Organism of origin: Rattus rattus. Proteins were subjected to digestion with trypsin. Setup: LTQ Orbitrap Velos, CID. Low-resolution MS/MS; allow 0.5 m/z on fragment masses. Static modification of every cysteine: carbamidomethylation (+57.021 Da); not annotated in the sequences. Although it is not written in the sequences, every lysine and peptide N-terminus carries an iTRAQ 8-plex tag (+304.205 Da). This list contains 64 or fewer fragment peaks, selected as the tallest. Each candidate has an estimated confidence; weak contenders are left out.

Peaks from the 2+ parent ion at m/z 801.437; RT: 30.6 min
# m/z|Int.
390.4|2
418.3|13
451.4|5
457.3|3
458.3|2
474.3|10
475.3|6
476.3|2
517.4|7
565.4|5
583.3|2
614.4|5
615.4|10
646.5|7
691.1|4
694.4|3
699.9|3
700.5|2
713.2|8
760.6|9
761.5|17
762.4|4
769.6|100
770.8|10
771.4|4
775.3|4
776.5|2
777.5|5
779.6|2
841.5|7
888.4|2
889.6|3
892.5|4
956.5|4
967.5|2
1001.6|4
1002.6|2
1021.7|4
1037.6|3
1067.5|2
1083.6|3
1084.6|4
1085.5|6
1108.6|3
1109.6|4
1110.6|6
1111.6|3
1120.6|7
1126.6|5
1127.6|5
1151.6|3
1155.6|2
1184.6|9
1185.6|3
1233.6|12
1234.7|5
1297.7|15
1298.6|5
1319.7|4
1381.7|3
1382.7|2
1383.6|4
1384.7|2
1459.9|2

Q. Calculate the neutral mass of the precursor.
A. With 1.00728 as the proton mass, (m/z − 1.00728) × 2 = 1600.859 Da.

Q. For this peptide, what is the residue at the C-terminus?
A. Lysine [K].

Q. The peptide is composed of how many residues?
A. 8 residues in total.

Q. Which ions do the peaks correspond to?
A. 390.4 a(1) | 418.3 b(1) | 451.4 y(1) | 517.4 b(2) | 565.4 y(2) | 646.5 b(3) | 694.4 y(3) | 761.5 b(4) | 762.4 b(4) isotope | 841.5 y(4) | 956.5 y(5) | 1037.6 b(6) | 1067.5 y(6)-H2O | 1085.5 y(6) | 1151.6 b(7) | 1184.6 y(7) | 1185.6 y(7) isotope

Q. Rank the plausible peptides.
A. LVEDM(ox)ENK - 0.99

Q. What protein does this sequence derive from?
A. F-actin-capping protein subunit beta (Capzb, Q5XI32, Rattus norvegicus), residues 216 to 223.

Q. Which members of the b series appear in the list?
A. b1, b2, b3, b4, b6 and b7.

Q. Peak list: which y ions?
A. y1, y2, y3, y4, y5, y6 and y7.

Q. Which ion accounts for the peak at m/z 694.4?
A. m/z: 694.4 | Ion: y(3) | Description: the last 3 residues (ENK), charge 1+